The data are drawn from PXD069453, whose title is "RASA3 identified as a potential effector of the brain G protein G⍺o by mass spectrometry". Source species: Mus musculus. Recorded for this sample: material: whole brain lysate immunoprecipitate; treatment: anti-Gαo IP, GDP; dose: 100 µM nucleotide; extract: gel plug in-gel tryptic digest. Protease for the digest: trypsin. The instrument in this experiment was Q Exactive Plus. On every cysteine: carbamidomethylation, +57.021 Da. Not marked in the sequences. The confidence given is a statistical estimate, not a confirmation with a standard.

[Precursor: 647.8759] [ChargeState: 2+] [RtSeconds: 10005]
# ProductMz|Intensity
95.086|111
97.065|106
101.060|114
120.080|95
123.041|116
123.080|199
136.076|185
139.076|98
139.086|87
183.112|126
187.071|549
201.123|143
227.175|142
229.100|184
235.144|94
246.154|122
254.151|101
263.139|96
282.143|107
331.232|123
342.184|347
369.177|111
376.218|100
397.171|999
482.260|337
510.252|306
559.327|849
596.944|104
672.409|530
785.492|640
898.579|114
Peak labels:
183.112	a2
187.071	internal AD
201.123	y2-NH3
227.175	internal II
229.100	internal PM
254.151	a3
282.143	b3
331.232	y3
342.184	internal LPM
369.177	a4
397.171	b4
482.260	a5
510.252	b5
559.327	y5
672.409	y6
785.492	y7
898.579	y8
Candidate peptides:
* (-17.03)-QVADIILPMLAK	99%
PTMs: cyclisation to pyroglutamate on the N-terminus
Theoretical neutral mass: 1293.7366 Da
Precursor error: +0.5 ppm
Intensity explained: 78%
Cleavages seen: 6 of 11
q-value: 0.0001